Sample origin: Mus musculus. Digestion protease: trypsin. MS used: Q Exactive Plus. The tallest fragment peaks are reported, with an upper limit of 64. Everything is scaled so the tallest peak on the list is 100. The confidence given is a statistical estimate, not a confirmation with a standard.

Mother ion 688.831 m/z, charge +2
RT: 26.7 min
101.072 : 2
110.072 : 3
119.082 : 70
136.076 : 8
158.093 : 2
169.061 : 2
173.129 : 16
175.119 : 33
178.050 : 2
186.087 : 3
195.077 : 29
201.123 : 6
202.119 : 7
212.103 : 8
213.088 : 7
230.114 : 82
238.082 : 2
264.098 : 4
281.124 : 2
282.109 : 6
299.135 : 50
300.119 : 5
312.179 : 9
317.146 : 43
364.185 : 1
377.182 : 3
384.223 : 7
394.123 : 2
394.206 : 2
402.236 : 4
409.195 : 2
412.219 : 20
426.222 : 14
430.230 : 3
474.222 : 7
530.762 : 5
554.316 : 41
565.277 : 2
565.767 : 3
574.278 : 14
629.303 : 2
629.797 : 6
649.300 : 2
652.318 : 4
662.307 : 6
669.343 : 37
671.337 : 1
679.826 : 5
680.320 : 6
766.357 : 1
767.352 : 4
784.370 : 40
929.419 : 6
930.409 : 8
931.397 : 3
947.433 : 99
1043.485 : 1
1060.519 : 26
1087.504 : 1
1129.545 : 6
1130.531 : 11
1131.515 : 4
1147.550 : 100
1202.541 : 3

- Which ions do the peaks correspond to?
  immonium Q = 101.072, immonium H = 110.072, immonium Y = 136.076, y(1)-17 = 158.093, int. SI-28 = 173.129, y(1) = 175.119, int. SI = 201.123, a(2) = 202.119, b(2)-18 = 212.103, b(2)-17 = 213.088, b(2) = 230.114, b(3)-18 = 299.135, b(3)-17 = 300.119, y(2) = 312.179, b(3) = 317.146, int. SIY = 364.185, int. YDD = 394.123, a(4) = 402.236, y(3)-17 = 409.195, b(4)-18 = 412.219, y(3) = 426.222, b(4) = 430.230, y(7)^2 = 474.222, y(8)^2 = 530.762, y(4) = 554.316, y(9)-18^2 = 565.277, y(9)-17^2 = 565.767, y(9)^2 = 574.278, y(10)-18^2 = 629.303, y(10)-17^2 = 629.797, y(5)-17 = 652.318, y(5) = 669.343, parent-18^2 = 679.826, parent-17^2 = 680.320, y(6)-18 = 766.357, y(6) = 784.370, y(7)-18 = 929.419, y(7)-17 = 930.409, y(7) = 947.433, y(8)-17 = 1043.485, y(8) = 1060.519, y(9)-18 = 1129.545, y(9)-17 = 1130.531, y(9) = 1147.550, b(10) = 1202.541

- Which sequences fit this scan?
  TQSIYDDKNHR
Posterior probability: 0.99

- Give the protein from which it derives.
  Excitatory amino acid transporter 2 (Slc1a2, P43006), residues 518 to 528; the same sequence is also encoded elsewhere (other genes: 1).

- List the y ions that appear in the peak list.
  y1, y2, y3, y4, y5, y6, y7, y8 and y9.

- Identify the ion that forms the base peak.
  The peak at m/z 1147.550 is assigned to y(9), which represents the last 9 residues (SIYDDKNHR), charge 1+.

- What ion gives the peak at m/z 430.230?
  For m/z 430.230, the assignment is b(4): the first 4 residues (TQSI), charge 1+.